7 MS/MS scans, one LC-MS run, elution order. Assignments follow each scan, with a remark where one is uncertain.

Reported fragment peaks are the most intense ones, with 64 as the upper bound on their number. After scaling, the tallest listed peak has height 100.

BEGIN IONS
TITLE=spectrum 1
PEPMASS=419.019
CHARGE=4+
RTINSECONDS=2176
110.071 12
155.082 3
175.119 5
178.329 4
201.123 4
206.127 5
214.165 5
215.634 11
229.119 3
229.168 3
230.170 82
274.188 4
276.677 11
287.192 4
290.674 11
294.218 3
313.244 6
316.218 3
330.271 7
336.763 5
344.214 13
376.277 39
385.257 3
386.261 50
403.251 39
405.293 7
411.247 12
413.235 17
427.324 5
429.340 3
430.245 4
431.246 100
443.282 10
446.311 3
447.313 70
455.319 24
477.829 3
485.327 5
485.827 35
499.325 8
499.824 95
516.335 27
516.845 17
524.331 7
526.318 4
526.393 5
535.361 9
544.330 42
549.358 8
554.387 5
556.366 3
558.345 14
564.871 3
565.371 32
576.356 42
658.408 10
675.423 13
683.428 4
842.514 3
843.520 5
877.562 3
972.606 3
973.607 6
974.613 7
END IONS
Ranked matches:
1) [TMT6plex]-GGSLPK[TMT6plex]VEAK[TMT6plex], 99%
Mods: a TMT 6/10/11-plex tag on the N-terminus, a TMT 6/10/11-plex tag on K6 and a TMT 6/10/11-plex tag on K10 | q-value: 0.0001 | Order not fixed by the main ion series: none
Fragment matches:
201.123,SL internal
229.119,VE internal
230.170,intact tag
287.192,b1
316.218,a2
344.214,b2
376.277,y1
403.251,a3
413.235,b3-18
427.324,PK[TMT6plex]-28 internal
431.246,b3
447.313,y2
455.319,PK[TMT6plex] internal
499.824,b6^2
516.335,a4
516.845,y5^2
526.318,b4-18
544.330,b4
549.358,b7^2
554.387,PK[TMT6plex]V internal
556.366,y6-18^2
558.345,y3-18
565.371,y6^2
576.356,y3
675.423,y4
683.428,PK[TMT6plex]VE internal

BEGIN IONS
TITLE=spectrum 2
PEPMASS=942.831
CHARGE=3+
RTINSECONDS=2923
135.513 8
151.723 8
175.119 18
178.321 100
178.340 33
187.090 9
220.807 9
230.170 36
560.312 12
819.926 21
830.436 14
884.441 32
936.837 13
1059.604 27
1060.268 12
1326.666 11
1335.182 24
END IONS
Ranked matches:
1) [TMT6plex]-K[TMT6plex]VEEDEAGGRFVAFSGEGQSLR, 60%
2) other, 40%
Fragment matches:
175.119,y1
230.170,intact tag
560.312,y5
819.926,y16^2
830.436,b11-17^2
884.441,y17^2
936.837,precursor-18^3
1059.604,b5
1326.666,b21^2

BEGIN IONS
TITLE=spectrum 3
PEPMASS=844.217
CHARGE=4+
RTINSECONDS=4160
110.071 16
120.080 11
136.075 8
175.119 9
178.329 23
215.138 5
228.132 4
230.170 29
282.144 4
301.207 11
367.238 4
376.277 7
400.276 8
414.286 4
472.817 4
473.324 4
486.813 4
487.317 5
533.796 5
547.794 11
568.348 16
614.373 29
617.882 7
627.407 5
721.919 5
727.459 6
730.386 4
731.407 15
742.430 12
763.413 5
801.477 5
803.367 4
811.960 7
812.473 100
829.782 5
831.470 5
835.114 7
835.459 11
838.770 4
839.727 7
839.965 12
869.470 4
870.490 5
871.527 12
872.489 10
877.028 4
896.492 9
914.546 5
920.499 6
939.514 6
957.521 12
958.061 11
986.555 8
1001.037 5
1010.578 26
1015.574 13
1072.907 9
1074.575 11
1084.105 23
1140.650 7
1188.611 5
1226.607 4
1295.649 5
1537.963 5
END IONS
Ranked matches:
1) [TMT6plex]-ANIVDQSHLHDSSQK[TMT6plex]GVIDLAALGITGR, 99%
Mods: a TMT 6/10/11-plex tag on the N-terminus and a TMT 6/10/11-plex tag on K15 | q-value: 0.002 | Order not fixed by the main ion series: N2-V4, S13-I18, L20-A21, A22-G27
Fragment matches:
110.071,immonium H
175.119,y1
230.170,intact tag
301.207,b1
547.794,b8^2
627.407,b4
730.386,b11^2
742.430,b5
835.114,b19^3
835.459,y22^3
839.727,precursor-18^4
839.965,precursor-17^4
870.490,b6
871.527,y9
896.492,b21^3
914.546,y16^2
939.514,b7-18
957.521,b7
958.061,y17^2
986.555,y10
1015.574,y18^2
1084.105,y19^2
1140.650,y20^2

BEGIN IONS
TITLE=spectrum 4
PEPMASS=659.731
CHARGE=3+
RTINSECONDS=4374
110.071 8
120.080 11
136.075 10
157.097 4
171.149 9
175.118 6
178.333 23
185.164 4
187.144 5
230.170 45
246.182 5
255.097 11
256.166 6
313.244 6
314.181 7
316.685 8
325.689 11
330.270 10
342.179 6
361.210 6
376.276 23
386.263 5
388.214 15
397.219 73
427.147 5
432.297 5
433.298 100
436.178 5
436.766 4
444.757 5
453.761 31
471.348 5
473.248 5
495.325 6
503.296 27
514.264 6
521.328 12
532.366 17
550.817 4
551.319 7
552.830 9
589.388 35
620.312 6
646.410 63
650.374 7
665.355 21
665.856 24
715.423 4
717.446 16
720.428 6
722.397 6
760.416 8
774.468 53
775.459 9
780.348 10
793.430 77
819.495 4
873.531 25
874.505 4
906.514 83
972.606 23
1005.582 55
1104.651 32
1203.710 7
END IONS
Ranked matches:
1) [Acetyl]-TEYK[TMT6plex]LVVVGAGGVGK[TMT6plex], 99%
Mods: acetylation on the N-terminus, a TMT 6/10/11-plex tag on K4 and a TMT 6/10/11-plex tag on K15 | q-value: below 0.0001 | Order not fixed by the main ion series: T1-K4
Fragment matches:
136.075,immonium Y
157.097,VG internal
230.170,intact tag
255.097,b2-18
256.166,VVG internal
376.276,y1
388.214,b4-18^2
397.219,b4^2
433.298,y2
444.757,b5-18^2
453.761,b5^2
471.348,K[TMT6plex]L internal
503.296,b6^2
521.328,YK[TMT6plex] internal
532.366,y3
552.830,b7^2
589.388,y4
646.410,y5
650.374,EYK[TMT6plex] internal
717.446,y6
774.468,y7
793.430,b4
873.531,y8
906.514,b5
972.606,y9
1005.582,b6
1104.651,b7
1203.710,b8

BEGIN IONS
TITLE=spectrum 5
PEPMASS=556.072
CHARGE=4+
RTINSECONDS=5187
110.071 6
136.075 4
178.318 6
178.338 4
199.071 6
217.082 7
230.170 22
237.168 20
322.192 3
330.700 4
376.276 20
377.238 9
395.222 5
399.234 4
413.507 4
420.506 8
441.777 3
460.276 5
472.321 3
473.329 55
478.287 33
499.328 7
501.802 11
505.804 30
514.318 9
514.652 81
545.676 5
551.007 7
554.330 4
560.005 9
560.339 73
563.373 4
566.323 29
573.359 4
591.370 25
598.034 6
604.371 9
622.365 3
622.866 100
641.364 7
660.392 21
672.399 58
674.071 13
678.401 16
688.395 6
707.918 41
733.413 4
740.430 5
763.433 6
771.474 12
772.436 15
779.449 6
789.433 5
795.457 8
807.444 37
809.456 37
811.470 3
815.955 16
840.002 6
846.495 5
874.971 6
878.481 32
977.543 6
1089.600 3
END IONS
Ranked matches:
1) [TMT6plex]-FTISEAVLERLEMPK[TMT6plex], 99%
Mods: a TMT 6/10/11-plex tag on the N-terminus and a TMT 6/10/11-plex tag on K15 | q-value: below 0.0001 | Order not fixed by the main ion series: none
Fragment matches:
199.071,SE-18 internal
217.082,SE internal
230.170,intact tag
237.168,y2^2
376.276,y1
377.238,b1
399.234,LER internal
460.276,b2-18
473.329,y2
478.287,b2
501.802,y6^2
563.373,a3
566.323,y7^2
573.359,b3-18
591.370,b3
604.371,y3
622.866,y8^2
660.392,b4-18
672.399,y9^2
678.401,b4
688.395,b10^2
707.918,y10^2
733.413,y4
763.433,y11-18^2
772.436,y11^2
779.449,a5
789.433,b5-18
807.444,b5
809.456,b12^2
815.955,y12^2
846.495,y5
874.971,b13^2
878.481,b6
977.543,b7

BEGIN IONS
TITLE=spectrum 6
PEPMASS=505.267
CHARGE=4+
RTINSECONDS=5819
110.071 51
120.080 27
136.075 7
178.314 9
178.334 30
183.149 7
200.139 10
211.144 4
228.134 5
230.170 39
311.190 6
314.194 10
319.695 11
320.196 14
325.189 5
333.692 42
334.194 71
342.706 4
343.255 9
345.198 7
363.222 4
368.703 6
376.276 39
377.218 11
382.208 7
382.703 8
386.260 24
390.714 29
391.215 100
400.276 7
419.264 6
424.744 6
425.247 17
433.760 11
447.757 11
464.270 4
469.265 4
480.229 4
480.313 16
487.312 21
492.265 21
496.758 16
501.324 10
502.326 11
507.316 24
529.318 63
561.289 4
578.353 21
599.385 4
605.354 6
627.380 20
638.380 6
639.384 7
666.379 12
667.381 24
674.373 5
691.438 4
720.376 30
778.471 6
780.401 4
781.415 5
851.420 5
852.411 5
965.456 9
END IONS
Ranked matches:
1) [TMT6plex]-DFLDMNFQSLAMK[TMT6plex], 99%
Mods: a TMT 6/10/11-plex tag on the N-terminus and a TMT 6/10/11-plex tag on K13 | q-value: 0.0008 | Order not fixed by the main ion series: F7-Q8
Fragment matches:
120.080,immonium F
230.170,intact tag
345.198,b1
376.276,y1
464.270,a2
492.265,b2
507.316,y2
578.353,y3
605.354,b3
691.438,y4
720.376,b4
778.471,y5
851.420,b5
965.456,b6

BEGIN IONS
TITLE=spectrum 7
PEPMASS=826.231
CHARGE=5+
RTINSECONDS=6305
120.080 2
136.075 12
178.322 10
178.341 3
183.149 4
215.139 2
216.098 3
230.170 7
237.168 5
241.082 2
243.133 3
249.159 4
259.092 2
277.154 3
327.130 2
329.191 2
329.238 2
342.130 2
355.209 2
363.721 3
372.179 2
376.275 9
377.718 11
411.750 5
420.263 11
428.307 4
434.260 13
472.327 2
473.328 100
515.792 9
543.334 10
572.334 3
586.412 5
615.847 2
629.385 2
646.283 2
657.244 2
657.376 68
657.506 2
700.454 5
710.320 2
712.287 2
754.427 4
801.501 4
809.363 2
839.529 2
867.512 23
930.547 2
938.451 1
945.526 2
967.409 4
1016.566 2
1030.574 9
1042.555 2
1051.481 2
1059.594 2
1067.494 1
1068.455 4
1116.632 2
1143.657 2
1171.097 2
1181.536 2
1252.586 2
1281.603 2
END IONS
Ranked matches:
1) [TMT6plex]-VVDNPIYLSDMGAALTGAESHELQDVLEETNIPK[TMT6plex], 90%
Mods: a TMT 6/10/11-plex tag on the N-terminus and a TMT 6/10/11-plex tag on K34 | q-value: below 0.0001 | Order not fixed by the main ion series: S9-L27
Fragment matches:
136.075,immonium Y
215.139,LT internal
216.098,TN internal
230.170,intact tag
237.168,y2^2
241.082,EE-18 internal
243.133,EL internal
249.159,IY-28 internal
259.092,EE internal
277.154,IY internal
327.130,DNP internal
329.238,b1
372.179,LEE internal
376.275,y1
428.307,b2
473.328,y2
543.334,b3
586.412,y3
629.385,a4
657.376,b4
700.454,y4
754.427,b5
801.501,y5
867.512,b6
930.547,y6
1030.574,b7
1042.555,y7-17
1059.594,y7
1143.657,b8

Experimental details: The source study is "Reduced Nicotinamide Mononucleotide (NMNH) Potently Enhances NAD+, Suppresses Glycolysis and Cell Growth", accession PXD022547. In terms of species, the sample is from Homo sapiens. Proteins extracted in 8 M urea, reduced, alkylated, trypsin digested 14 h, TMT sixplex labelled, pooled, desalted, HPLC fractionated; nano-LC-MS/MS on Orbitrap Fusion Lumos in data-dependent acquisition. Experimental condition: material: cultured cells. Digest: trypsin. Spectra from Orbitrap Fusion Lumos, fragmentation method HCD.